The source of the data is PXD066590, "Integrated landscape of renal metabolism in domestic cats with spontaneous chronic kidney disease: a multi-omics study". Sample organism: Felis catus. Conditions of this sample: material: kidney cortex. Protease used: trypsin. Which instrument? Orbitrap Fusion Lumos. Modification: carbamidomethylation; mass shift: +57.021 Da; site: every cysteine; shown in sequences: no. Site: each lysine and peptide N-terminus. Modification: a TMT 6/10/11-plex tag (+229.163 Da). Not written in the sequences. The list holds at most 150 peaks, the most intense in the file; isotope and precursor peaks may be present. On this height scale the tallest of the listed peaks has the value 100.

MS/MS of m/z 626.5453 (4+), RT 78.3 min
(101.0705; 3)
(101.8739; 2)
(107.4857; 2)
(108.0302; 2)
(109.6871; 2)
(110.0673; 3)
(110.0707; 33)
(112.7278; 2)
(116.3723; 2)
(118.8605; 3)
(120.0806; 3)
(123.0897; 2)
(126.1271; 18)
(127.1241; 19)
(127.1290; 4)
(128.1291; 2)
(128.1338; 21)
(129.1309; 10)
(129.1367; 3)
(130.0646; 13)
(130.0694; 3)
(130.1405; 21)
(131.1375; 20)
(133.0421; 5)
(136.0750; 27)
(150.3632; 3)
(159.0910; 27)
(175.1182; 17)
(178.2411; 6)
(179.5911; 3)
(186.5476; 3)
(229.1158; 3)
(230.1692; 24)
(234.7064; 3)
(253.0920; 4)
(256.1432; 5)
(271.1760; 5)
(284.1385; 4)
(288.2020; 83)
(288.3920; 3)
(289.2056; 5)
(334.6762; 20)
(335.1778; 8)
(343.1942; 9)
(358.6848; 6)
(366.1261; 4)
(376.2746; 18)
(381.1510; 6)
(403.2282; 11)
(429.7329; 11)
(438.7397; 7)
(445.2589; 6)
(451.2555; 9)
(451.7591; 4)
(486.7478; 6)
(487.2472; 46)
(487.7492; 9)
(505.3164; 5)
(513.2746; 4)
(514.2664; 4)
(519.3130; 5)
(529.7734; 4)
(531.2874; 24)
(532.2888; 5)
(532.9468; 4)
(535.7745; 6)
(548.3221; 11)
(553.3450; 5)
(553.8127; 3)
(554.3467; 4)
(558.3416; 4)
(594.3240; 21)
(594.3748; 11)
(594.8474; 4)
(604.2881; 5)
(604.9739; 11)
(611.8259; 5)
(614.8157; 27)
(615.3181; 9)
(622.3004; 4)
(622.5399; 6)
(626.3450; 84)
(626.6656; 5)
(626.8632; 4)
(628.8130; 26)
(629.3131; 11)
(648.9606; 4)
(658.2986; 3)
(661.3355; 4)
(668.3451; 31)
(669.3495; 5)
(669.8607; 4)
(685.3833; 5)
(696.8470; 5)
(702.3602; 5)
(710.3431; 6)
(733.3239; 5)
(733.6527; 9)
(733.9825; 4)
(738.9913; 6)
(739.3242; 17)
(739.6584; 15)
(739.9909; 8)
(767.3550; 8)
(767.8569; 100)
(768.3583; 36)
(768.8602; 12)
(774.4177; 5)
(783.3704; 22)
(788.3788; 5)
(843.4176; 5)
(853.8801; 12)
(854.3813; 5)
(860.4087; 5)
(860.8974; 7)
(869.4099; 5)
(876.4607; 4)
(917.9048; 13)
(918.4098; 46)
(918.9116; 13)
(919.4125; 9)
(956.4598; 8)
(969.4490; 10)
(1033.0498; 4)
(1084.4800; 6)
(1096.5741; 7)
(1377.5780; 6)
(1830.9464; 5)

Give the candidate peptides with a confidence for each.
SQQERDPWYDWDHQDLR, 0.99

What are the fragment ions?
immonium Q = 101.0705 | immonium H = 110.0707 | reporter = 126.1271 | reporter = 127.1241 | reporter = 127.1290 | reporter = 128.1291 | reporter = 128.1338 | reporter = 129.1309 | reporter = 129.1367 | reporter = 130.1405 | reporter = 131.1375 | immonium Y = 136.0750 | immonium W = 159.0910 | y1 = 175.1182 | internal-DL = 229.1158 | cleaved tag = 230.1692 | internal-DH = 253.0920 | internal-PW-CO = 256.1432 | y2-NH3 = 271.1760 | internal-PW = 284.1385 | y2 = 288.2020 | y2 isotope = 289.2056 | y5^2 = 334.6762 | y5^2 isotope = 335.1778 | internal-DHQ = 381.1510 | y3 = 403.2282 | b5^2 = 429.7329 | b2 = 445.2589 | b6^2 = 487.2472 | b6^2 isotope = 487.7492 | y4-H2O = 513.2746 | y4 = 531.2874 | y4 isotope = 532.2888 | b7^2 = 535.7745 | b8^2 = 628.8130 | b8^2 isotope = 629.3131 | b13^3 = 658.2986 | y5 = 668.3451 | y5 isotope = 669.3495 | b4 = 702.3602 | b9^2 = 710.3431 | b15^3 = 739.3242 | b15^3 isotope = 739.6584 | b15^3 2nd isotope = 739.9909 | b10^2 = 767.8569 | b10^2 isotope = 768.3583 | b10^2 2nd isotope = 768.8602 | y6 = 783.3704 | b11^2 = 860.8974 | b12^2 = 918.4098 | b12^2 isotope = 918.9116 | b12^2 2nd isotope = 919.4125 | b6-NH3 = 956.4598 | y7 = 969.4490 | y8 = 1084.4800

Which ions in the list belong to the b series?
b2, b4, b5, b6, b7, b8, b9, b10, b11, b12, b13 and b15.

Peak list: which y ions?
y1, y2, y3, y4, y5, y6, y7 and y8.

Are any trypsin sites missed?
Cleavage did not occur after R5; the total is 1.